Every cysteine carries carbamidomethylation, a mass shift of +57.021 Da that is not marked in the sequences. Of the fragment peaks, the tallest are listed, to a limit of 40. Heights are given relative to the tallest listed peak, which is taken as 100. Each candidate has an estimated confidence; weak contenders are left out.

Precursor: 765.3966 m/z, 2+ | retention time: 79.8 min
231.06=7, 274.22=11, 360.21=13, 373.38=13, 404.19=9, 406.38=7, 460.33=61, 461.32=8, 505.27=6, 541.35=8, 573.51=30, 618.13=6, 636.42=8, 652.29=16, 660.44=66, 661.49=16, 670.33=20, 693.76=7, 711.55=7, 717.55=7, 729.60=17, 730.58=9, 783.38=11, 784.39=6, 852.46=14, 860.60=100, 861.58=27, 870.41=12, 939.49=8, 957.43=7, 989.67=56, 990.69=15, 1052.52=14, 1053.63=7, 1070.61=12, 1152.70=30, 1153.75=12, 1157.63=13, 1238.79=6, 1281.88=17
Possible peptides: {"FTEYEISSLSVVR": "99%"}
Modifications: none
Molecular formula: C69H108N16O23
Calculated monoisotopic mass: 1528.7773 Da
Explained intensity: 88%
Bond coverage: 10 of 12
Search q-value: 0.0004
Source protein: DUF1410 domain-containing protein (mhp447, Q600K8)
Residues: 1515-1527
Taxon: Mesomycoplasma hyopneumoniae
Measured neutral mass: 1528.779 Da
Identified fragments: [(860.60, "y8"), (660.44, "y6"), (460.33, "y4"), (989.67, "y9"), (573.51, "y5"), (1152.70, "y10"), (861.58, "y8 M+1"), (670.33, "b5"), (1281.88, "y11"), (652.29, "b5-H2O"), (661.49, "y6 M+1"), (990.69, "y9 M+1"), (1052.52, "b9-H2O"), (852.46, "b7-H2O"), (360.21, "b3-H2O"), (373.38, "y3"), (1157.63, "b10"), (1153.75, "y10 M+1"), (1070.61, "b9"), (870.41, "b7"), (783.38, "b6"), (274.22, "y2"), (939.49, "b8-H2O"), (461.32, "y4 M+1"), (541.35, "b4"), (957.43, "b8"), (1053.63, "b9-H2O M+1"), (231.06, "b2-H2O"), (784.39, "b6 M+1"), (1238.79, "b11-H2O")]

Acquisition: The study covers Mesomycoplasma hyopneumoniae 232 and Mycoplasma feriruminatoris. Whole-proteome label-free shotgun comparison of a slow-growing mycoplasma (M. hyopneumoniae) and a fast-growing one (M. feriruminatoris) to study proteome features linked to growth rate. Cells of each species were grown in their own medium, lysed with urea or SDS buffer, with two biological replicates per condition and species. Recorded for this sample: strain: 232; material: cells; medium: Hayflick medium without glucose with 0.5% sodium pyruvate; time: 48 h growth. Protease used: trypsin. Which instrument and fragmentation? LTQ Orbitrap Velos and CID. Low-resolution MS/MS; allow 0.5 m/z on fragment masses.